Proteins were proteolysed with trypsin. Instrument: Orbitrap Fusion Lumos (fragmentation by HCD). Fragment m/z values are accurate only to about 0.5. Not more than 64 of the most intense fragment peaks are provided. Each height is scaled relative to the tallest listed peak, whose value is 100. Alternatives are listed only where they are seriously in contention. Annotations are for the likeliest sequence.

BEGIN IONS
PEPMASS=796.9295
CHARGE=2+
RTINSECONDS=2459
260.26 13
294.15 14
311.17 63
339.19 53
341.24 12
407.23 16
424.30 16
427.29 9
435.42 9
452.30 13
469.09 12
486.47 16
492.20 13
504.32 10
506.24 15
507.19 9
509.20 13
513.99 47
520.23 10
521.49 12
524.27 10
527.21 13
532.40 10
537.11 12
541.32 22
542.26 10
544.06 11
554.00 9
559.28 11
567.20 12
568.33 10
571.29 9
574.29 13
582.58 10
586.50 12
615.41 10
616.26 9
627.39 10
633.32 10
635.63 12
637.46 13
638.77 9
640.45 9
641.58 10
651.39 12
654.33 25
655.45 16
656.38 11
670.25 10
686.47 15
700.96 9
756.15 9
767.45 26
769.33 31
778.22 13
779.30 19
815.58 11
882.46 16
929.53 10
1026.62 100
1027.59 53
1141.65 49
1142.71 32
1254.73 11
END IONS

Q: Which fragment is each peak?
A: 260.26: y2 +IK, 486.47: y4 +LI, 615.41: y5 +E, 686.47: y6 +A, 815.58: y7 +E, 929.53: y8 +N, 1026.62: y9 +P, 513.99: y9++, 1141.65: y10 +D, 1254.73: y11 +I, 339.19: b3 +[-17.0265]-QNI, 452.30: b4 +I, 567.20: b5 +D, 311.17: a3, 424.30: a4, 1027.59: y9 iso1, 1142.71: y10 iso1

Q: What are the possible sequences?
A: [-17.0265]-QNIIDPNEAELIIK (confidence 99%)

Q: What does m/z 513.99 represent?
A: The ion observed at m/z 513.99 is y9++. It represents the last 9 residues (PNEAELIIK), charge 2+.

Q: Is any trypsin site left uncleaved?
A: None present.

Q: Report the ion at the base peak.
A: m/z 1026.62, ion y9, the last 9 residues (PNEAELIIK), charge 1+.